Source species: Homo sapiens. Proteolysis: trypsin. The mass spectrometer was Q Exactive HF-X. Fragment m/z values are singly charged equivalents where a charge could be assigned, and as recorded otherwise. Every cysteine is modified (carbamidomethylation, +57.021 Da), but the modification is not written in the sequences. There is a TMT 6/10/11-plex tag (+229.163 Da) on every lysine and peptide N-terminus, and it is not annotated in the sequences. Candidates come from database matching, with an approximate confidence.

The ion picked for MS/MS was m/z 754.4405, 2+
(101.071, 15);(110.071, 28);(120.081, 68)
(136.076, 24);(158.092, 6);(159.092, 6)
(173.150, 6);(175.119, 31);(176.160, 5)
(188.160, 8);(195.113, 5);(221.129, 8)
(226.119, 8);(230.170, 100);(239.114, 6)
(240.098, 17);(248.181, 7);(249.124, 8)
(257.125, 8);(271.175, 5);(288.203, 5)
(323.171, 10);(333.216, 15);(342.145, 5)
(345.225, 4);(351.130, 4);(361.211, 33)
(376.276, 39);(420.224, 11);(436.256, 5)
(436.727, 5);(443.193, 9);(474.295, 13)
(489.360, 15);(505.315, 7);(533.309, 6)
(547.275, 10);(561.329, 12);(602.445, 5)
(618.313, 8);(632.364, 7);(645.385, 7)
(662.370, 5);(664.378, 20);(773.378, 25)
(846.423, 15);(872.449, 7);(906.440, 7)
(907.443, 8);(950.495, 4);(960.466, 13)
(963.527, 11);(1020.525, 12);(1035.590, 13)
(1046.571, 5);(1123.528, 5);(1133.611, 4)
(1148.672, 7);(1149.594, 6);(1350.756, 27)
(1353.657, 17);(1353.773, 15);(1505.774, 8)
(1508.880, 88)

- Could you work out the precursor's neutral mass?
  1506.866 Da, where the mass equals 2 times (m/z − 1.00728).

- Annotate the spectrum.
  376.276 is y1 +K; 489.360 is y2 +L; 602.445 is y3 +L; 361.211 is b1 +M; 474.295 is b2 +L; 561.329 is b3 +S; 632.364 is b4 +A; 906.440 is b6 +CN; 333.216 is a1; 230.170 is cleaved tag

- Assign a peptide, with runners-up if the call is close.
  MLSACNLLK
ID confidence: 99%